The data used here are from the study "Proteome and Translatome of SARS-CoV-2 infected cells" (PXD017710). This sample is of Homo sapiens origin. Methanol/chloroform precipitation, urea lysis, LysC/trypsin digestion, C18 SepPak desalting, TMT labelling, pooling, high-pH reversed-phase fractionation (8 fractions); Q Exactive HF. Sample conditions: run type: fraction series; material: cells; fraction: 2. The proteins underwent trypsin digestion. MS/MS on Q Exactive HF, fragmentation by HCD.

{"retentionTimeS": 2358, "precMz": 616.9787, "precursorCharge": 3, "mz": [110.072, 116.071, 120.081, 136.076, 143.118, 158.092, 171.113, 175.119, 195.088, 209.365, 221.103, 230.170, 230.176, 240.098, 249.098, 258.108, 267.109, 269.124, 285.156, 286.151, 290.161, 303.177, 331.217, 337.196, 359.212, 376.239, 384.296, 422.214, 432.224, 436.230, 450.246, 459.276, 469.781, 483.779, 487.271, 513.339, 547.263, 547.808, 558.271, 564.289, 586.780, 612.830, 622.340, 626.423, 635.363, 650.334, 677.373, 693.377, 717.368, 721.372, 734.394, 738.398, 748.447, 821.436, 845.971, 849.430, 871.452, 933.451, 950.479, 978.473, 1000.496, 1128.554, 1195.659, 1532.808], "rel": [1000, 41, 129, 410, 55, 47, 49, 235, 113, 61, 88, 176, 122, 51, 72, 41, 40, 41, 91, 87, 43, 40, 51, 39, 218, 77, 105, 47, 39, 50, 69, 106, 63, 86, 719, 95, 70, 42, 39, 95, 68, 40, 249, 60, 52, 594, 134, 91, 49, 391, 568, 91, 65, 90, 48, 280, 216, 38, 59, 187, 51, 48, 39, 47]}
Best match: (tmt)-EQYAQEHGLNFQR
Match probability: 0.99
Chemical formula: C78[13C]4H122N23[15N]O25; Error: +1.4 ppm; Backbone bonds with an ion: 12 of 12; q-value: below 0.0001; Source protein: Phosphomevalonate kinase (PMVK, Q15126); Residues: 49-61; Observed mass: 1847.914 Da
Peak assignments: Imm-H (110.072); b2 (487.271); b3 (650.334); y6 (734.394); Imm-Y (136.076); b4 (721.372); b5 (849.430); a3 (622.340); y1 (175.119); b1 (359.212); y7 (871.452); b6 (978.473); intact tag (230.170); y5 (677.373); Imm-F (120.081); internal HG (195.088); a2 (459.276); y4 (564.289); a4 (693.377); internal GLN (285.156); a5 (821.436); y2-NH3 (286.151); internal EH-H2O (249.098); y4-NH3 (547.263); y3 (450.246); b8²⁺ (586.780); a6 (950.479); internal GL-CO (143.118); a1 (331.217); y8 (1000.496); internal QE-H2O (240.098); y7²⁺ (436.230); internal GL (171.113); y6-NH3 (717.368); y9 (1128.554); internal HGLN (422.214); y1-NH3 (158.092); internal QE (258.108); y2 (303.177); internal EH (267.109); b7²⁺ (558.271); internal GLNF (432.224)